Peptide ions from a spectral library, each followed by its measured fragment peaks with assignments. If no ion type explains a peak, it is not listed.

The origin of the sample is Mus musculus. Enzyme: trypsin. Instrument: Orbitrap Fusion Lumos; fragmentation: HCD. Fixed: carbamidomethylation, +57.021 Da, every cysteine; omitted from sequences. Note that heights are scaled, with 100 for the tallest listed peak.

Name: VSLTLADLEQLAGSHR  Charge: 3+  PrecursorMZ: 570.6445
101.071 21 immonium Q
110.071 17 immonium H
157.134 100 int(LA-CO)
159.113 51 a2
173.128 21 int(SL-CO)
175.119 70 y1
185.128 51 int(LA)
187.107 57 b2
187.144 55 int(LT-CO)
201.124 49 int(SL)
215.138 67 int(LT)
282.182 21 b3-H2O
284.160 17 int(SLT-H2O)
300.155 16 int(LAD)
302.168 16 int(SLT)
312.182 13 y2
456.229 80 y4
527.272 95 y5
598.801 21 y11^2+
640.351 54 y6
705.868 37 y13^2+
768.408 24 y7
897.452 55 y8
1010.537 36 y9
1125.549 24 y10
1196.587 38 y11
Probability correct: 99%

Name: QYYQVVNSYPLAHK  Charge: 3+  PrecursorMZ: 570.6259
101.071 21 a1
110.072 50 immonium H
129.102 29 y1-H2O
130.086 8 y1-NH3
136.076 100 immonium Y
147.113 13 y1
202.083 8 int(NS)
264.133 14 a2
266.160 6 y2-H2O
275.101 4 b2-NH3
283.176 9 y5^2+
284.172 14 y2
292.130 21 b2
355.209 4 y3
565.245 8 b4-H2O
565.344 45 y5
583.248 4 b4
664.304 9 b5-H2O
682.313 7 b5
929.483 17 y8
Probability correct: 99%